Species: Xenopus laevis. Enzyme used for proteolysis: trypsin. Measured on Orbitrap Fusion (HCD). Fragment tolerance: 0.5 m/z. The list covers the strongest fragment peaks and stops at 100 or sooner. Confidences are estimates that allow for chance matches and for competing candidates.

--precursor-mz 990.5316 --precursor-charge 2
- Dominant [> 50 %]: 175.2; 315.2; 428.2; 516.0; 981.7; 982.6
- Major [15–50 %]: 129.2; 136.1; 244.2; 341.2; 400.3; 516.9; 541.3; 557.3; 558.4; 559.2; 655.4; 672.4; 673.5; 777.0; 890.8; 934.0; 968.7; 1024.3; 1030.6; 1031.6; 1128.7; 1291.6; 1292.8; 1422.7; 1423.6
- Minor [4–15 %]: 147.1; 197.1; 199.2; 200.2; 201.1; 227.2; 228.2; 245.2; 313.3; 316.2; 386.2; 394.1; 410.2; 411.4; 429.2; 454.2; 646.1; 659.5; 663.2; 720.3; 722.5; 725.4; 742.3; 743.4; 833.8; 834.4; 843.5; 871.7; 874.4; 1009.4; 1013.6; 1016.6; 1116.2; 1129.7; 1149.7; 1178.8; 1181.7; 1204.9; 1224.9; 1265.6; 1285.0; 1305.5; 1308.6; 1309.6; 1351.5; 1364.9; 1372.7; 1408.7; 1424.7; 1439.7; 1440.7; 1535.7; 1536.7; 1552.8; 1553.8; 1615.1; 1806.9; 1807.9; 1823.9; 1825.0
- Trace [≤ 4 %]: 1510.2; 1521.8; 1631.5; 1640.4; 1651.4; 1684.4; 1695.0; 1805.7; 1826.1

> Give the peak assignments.
136.1 imm. Y, 175.2 y1, 201.1 b2, 313.3 y2-H2O, 315.2 b3, 400.3 a4, 410.2 b4-H2O, 428.2 b4, 429.2 b4 13C, 516.0 y9++, 541.3 b5, 557.3 y4, 655.4 y5-NH3 or b6-NH3, 672.4 b6 or y5, 720.3 y12++, 777.0 y13++, 843.5 y7-NH3, 934.0 y16++, 981.7 precursor-H2O++, 1013.6 y9-NH3, 1030.6 y9, 1031.6 y9 13C, 1291.6 b12-NH3 or y11-NH3, 1308.6 b12 or y11, 1422.7 y12-NH3, 1439.7 y12, 1440.7 y12 13C, 1536.7 b14, 1552.8 y13, 1553.8 y13 13C

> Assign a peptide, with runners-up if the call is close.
{"ISNLLMYDAVTSDILRR": "99%"}

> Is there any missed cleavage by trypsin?
1 found, after R16.